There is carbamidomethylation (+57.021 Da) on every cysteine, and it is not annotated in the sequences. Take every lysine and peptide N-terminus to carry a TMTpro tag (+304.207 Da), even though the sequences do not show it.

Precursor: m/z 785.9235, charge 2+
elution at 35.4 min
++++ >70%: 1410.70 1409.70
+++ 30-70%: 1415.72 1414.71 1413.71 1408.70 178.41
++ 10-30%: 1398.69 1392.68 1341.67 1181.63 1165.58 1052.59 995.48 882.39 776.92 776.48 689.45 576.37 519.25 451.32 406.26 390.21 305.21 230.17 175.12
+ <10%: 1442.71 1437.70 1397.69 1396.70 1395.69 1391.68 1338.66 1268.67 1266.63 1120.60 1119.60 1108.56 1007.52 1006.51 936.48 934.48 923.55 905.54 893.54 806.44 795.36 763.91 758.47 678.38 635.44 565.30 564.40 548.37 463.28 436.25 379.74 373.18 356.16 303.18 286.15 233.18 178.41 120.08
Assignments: F immonium 120.08; y1 175.12; y2-NH3 286.15; y2 303.18; whole tag 305.21; y3-NH3 373.18; y3 390.21; b1 406.26; b2 463.28; y4 519.25; a3 548.37; b3 576.37; b4 689.45; b5-H2O 758.47; b5 776.48; parent-H2O++ 776.92; y6 795.36; y7 882.39; b6-H2O 905.54; b6 923.55; y8 995.48; b7 1052.59; y9 1108.56; y10 1165.58; b8 1181.63; b9 1268.67
Putative peptide: TGLLSFEESQR - 99%
Chemical formula: C62[13C]7H112N16[15N]2O23; Monoisotopic mass: 1569.8323 Da; Precursor mass error: +0.1 ppm; Intensity explained: 33%; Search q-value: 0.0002; Neutral mass: 1569.832 Da; Order not fixed by the main ion series: none
Likely co-fragmented peptide: MEIQEAIK (2+), giving y1 451.32; y2 564.40; b2 565.30; y3 635.44; b3 678.38; b4 806.44; b6 1006.51; b7 1119.60

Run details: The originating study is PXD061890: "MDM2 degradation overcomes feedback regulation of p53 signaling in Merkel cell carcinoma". Sample organism: Homo sapiens. Protease: trypsin. Fragmentation by HCD; spectra measured on Orbitrap Fusion Lumos.